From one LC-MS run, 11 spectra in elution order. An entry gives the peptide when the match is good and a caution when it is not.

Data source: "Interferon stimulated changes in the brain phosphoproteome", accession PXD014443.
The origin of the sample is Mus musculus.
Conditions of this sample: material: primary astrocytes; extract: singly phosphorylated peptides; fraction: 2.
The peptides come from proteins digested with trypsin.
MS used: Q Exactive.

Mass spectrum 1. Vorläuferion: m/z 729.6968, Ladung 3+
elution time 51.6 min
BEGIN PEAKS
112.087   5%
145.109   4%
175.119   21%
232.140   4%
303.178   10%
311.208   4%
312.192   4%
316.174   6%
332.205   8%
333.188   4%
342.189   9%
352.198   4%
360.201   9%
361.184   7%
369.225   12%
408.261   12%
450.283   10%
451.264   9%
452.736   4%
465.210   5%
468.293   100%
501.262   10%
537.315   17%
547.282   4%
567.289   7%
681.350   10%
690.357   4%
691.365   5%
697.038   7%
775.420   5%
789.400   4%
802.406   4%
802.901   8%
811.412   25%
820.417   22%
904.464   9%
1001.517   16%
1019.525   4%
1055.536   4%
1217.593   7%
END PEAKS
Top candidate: none found
Precursor neutral mass: 2186.069 Da

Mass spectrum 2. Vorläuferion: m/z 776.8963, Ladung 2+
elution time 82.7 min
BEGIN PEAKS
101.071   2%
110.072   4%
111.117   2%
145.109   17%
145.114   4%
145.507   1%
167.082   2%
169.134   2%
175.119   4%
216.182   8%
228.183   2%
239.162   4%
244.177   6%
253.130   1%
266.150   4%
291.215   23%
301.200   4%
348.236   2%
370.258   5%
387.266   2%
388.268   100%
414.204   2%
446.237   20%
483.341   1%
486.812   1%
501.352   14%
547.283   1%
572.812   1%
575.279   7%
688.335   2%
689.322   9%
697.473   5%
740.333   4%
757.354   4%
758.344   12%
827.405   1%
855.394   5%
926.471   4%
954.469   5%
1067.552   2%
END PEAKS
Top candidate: unassigned
Precursor neutral mass: 1551.778 Da

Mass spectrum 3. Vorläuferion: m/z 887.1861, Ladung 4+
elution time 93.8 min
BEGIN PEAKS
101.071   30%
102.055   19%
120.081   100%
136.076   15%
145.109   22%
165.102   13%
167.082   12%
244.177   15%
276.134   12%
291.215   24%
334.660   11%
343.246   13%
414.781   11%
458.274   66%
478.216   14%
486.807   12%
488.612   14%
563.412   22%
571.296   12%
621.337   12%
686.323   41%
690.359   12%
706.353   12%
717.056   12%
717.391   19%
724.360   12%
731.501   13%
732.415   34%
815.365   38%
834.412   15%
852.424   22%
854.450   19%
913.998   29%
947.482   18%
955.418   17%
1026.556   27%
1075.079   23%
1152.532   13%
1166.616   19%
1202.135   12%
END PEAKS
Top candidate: unassigned
Precursor neutral mass: 3544.715 Da

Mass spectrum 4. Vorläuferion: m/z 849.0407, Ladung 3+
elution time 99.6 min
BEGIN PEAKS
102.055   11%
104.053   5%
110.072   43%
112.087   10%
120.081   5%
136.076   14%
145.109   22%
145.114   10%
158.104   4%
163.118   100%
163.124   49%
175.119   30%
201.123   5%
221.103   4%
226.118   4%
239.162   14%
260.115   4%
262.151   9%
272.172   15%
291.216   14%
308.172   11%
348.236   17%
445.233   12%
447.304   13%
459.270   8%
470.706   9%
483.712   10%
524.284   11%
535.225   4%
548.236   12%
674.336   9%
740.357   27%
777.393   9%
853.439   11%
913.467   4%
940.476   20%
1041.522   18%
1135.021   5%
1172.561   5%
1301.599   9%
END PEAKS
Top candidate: no peptide assigned
Precursor neutral mass: 2544.100 Da

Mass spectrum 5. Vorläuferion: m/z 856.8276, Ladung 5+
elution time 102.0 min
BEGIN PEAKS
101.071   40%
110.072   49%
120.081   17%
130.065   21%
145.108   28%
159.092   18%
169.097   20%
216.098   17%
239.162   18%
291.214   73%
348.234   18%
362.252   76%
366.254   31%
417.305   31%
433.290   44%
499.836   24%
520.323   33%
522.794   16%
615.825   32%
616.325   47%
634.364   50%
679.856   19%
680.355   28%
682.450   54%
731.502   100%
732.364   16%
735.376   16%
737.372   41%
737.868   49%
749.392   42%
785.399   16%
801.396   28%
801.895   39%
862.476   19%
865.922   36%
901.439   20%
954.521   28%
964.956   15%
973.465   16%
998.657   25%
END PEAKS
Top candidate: unassigned
Precursor neutral mass: 4279.102 Da

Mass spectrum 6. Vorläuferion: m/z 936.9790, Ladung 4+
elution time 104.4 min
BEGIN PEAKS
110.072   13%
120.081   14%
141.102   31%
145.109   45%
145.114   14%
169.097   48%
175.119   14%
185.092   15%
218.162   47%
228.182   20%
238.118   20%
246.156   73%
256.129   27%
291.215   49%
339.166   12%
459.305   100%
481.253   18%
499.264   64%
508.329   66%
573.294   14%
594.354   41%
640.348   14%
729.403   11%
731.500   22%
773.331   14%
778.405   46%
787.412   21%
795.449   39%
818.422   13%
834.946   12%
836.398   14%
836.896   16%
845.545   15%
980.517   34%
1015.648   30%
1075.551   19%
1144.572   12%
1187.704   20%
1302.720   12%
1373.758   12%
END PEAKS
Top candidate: no confident match
Precursor neutral mass: 3743.887 Da

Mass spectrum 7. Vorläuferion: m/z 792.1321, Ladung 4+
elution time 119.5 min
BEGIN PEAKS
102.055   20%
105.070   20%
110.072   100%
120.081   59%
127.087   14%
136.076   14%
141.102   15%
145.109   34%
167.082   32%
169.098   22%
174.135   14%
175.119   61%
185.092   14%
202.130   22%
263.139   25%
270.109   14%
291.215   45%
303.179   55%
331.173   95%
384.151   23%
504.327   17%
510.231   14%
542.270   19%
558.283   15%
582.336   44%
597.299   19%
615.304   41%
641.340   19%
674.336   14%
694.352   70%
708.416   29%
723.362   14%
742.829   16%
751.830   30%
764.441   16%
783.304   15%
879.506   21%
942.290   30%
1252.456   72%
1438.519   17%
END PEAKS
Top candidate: no peptide assigned
Precursor neutral mass: 3164.499 Da

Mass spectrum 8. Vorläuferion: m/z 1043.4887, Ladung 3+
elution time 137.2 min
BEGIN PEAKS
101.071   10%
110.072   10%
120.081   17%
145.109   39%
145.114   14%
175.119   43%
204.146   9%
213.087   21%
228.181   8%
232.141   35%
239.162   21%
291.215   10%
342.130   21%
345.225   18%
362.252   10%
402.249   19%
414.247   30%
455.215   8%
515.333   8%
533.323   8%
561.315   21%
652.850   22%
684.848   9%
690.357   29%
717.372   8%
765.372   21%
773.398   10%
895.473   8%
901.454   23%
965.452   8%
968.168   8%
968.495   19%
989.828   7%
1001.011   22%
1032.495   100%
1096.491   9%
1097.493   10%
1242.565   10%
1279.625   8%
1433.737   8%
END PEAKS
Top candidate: unidentified
Precursor neutral mass: 3127.444 Da

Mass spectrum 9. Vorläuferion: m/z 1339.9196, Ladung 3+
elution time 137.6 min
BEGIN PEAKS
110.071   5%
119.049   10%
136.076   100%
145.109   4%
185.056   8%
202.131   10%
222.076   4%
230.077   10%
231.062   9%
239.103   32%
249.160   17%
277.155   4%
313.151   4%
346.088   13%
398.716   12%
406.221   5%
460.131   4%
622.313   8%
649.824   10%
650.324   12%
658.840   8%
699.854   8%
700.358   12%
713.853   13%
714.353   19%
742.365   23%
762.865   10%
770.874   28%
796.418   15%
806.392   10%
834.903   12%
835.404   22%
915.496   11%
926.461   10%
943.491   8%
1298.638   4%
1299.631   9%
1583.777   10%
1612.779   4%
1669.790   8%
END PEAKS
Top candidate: unknown
Precursor neutral mass: 4016.737 Da

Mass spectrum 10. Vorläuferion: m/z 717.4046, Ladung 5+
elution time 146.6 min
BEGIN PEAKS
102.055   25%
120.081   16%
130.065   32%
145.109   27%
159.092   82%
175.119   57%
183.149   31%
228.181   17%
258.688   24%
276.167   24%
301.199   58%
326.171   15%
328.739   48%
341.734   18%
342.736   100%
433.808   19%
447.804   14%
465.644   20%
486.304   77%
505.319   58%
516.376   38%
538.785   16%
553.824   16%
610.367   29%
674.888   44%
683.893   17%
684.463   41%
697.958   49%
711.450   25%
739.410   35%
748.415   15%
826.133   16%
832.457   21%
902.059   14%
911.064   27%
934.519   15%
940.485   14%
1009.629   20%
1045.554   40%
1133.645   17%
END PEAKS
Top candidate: none found
Precursor neutral mass: 3581.987 Da

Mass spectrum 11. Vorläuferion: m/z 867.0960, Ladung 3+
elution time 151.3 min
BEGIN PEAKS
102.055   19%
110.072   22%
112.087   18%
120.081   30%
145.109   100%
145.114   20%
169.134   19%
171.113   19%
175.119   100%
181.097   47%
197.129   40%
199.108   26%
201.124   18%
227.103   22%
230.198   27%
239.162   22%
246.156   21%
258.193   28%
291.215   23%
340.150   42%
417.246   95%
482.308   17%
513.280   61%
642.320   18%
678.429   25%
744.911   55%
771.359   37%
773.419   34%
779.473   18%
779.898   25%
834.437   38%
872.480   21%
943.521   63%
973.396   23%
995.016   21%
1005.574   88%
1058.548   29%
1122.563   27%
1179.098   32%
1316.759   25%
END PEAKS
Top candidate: unassigned
Precursor neutral mass: 2598.266 Da